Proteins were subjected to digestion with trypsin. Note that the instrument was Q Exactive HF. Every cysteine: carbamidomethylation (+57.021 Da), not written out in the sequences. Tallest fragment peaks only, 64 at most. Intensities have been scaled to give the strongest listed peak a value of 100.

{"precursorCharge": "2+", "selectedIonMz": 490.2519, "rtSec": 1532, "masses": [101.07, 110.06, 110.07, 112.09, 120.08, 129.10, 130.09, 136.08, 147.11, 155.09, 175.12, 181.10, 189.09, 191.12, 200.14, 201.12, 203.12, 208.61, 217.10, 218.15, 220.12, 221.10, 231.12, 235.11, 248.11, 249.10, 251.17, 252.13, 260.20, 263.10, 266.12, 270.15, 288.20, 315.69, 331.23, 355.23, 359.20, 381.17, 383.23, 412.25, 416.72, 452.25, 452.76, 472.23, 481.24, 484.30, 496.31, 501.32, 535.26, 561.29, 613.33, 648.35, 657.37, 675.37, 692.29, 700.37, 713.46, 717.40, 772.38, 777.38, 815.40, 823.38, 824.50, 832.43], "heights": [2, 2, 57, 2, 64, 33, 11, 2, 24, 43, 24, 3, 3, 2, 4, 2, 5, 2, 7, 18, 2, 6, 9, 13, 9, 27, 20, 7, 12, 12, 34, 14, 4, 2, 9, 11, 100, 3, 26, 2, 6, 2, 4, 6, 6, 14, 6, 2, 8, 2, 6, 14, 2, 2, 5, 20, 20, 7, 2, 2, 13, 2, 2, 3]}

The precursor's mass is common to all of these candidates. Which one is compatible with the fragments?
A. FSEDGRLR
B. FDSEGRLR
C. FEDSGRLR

FDSEGRLR, option B. Count the b and y ions that match: 8 for A, 11 for B and 7 for C.

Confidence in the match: secure
Fragment ions:
- y(6)^2, 359.20
- immonium F, 120.08
- y(1), 175.12
- y(6)-NH3, 700.37
- y(4)^2, 251.17
- y(4)-NH3, 484.30
- y(7)-NH3, 815.40
- a(2), 235.11
- b(2), 263.10
- y(6), 717.40
- y(7)^2, 416.72
- y(5)-NH3, 613.33
- p-H2O^2, 481.24
- b(6), 692.29
- y(2), 288.20
- y(7), 832.43
- y(4), 501.32
- y(5)^2, 315.69
- immonium R-NH3, 112.09